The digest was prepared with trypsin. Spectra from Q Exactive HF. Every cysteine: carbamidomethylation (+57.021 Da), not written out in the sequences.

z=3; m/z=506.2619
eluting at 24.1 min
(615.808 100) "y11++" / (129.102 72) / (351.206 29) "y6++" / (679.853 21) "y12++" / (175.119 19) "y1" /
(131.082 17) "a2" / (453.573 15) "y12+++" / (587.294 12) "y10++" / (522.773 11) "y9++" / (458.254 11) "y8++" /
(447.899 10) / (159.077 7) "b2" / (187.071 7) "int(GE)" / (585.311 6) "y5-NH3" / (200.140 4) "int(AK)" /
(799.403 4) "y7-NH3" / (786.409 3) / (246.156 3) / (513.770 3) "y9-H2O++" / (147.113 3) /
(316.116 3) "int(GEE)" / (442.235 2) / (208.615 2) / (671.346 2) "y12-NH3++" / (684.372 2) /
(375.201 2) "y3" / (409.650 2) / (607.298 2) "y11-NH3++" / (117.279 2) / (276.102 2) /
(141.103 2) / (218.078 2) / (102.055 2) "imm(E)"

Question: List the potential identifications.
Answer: SAKGEEVDVARAER, very strong, 99%